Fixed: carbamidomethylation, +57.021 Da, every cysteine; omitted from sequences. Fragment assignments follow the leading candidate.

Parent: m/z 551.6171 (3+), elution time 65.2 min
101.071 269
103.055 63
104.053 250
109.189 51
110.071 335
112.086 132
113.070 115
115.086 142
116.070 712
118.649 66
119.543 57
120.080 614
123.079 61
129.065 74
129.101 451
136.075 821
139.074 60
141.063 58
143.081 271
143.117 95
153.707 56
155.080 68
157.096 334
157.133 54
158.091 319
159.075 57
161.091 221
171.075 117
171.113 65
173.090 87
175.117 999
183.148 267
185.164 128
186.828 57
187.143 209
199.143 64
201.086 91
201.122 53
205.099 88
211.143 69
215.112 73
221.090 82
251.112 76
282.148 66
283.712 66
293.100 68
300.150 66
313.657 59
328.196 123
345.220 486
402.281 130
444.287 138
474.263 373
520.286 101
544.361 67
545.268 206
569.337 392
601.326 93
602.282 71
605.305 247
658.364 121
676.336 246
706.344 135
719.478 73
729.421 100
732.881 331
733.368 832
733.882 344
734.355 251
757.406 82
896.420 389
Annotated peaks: 175.117 y1, 345.220 y3, 474.263 y4, 605.305 y5, 676.336 y6, 733.368 y7, 896.420 y8, 732.881 y13++, 545.268 b5, 658.364 b6, 757.406 b7, 158.091 y1-NH3, 328.196 y3-NH3, 171.075 b2-H2O, 161.091 a2, 729.421 a7, 101.071 GA-CO internal, 129.065 GA internal, 143.117 GL-CO internal, 155.080 TA-H2O internal, 171.113 GL internal, 173.090 TA internal, 201.086 AE internal, 221.090 YG internal, 104.053 M immonium, 112.086 R-NH3 immonium, 136.075 Y immonium
Peptide: STAERIVYGAMEGLR
Match confidence: almost certain
Mods: none | Chemical formula: C70H117N21O23S | Error: -3.5 ppm | Matched intensity: 52% | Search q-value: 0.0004 | Observed mass: 1651.829 Da

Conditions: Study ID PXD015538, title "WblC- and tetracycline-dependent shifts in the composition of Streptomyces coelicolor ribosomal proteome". The origin of the sample is Streptomyces coelicolor A3(2). Sample details: strain: A3(2); material: 70S ribosome fraction; genotype: wblC deletion mutant; treatment: tetracycline; dose: 0.25 µg/ml; time: 2 h. The digesting enzyme was trypsin. Precursors were fragmented using HCD; instrument: Q Exactive.